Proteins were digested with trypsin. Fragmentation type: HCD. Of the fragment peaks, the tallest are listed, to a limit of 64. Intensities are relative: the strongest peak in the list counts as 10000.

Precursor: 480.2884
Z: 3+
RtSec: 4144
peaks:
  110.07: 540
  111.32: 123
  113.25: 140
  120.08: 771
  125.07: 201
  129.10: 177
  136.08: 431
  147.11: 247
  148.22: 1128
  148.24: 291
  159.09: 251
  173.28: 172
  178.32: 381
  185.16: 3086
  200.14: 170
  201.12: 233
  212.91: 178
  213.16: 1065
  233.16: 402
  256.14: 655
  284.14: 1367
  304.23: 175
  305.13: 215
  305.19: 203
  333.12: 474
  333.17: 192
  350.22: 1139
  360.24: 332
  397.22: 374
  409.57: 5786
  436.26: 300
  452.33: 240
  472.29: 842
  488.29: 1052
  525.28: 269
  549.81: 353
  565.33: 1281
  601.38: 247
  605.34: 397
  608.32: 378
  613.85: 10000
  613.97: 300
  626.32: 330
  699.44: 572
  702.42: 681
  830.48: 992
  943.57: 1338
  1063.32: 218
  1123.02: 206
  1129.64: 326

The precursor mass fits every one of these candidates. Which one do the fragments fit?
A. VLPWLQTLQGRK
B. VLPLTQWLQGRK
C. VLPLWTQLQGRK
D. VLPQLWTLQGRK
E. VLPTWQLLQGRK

Candidate A. Matched b and y ions stand at 12 for A, 8 for B, 9 for C, 9 for D and 8 for E.

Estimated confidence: secure
Annotated peaks:
613.85	y10^2
409.57	y10^3
185.16	a2
284.14	PW internal
943.57	y8
565.33	y9^2
213.16	b2
488.29	y4
830.48	y7
472.29	y8^2
702.42	y6
256.14	PW-28 internal
605.34	y10-17^2
397.22	LPW internal
360.24	y3
1129.64	y9
525.28	PWLQ internal
159.09	imm W
601.38	y5
147.11	y1
129.10	y1-18